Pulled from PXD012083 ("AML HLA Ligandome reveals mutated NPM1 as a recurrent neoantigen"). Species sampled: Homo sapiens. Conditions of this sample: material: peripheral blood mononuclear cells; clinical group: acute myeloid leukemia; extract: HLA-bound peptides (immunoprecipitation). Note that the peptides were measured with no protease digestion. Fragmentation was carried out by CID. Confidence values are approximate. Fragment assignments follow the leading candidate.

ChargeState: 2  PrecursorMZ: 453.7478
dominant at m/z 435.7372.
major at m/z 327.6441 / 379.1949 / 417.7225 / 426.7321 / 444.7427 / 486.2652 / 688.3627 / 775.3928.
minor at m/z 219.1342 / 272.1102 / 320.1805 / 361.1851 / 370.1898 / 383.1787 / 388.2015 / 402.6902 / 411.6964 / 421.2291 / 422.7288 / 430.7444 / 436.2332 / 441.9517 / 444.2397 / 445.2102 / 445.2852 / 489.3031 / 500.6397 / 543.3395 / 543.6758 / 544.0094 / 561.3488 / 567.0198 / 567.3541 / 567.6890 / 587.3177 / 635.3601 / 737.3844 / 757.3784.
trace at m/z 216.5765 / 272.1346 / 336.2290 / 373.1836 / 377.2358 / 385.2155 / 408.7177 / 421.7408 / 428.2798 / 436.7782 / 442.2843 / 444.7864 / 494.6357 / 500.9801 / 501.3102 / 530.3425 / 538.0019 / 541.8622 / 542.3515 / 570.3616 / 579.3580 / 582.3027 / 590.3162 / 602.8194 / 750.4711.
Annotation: 219.1342 y2, 320.1805 y3, 421.2291 y4, 635.3601 y6, 272.1346 b2, 385.2155 b3, 486.2652 b4, 587.3177 b5, 688.3627 b6, 775.3928 b7, 388.2015 b7++, 757.3784 b7-H2O, 379.1949 b7-H2O++, 444.7427 precursor-H2O++
First choice: DRLTTTSL
ID confidence: confident
Modifications: none
Error: -0.8 ppm
Intensity explained: 37%
Bond coverage: 6 of 7
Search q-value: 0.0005
Protein: DNA topoisomerase I, mitochondrial (TOP1MT, Q969P6)
Precursor neutral mass: 905.481 Da
Stretches of unproven order: D1-R2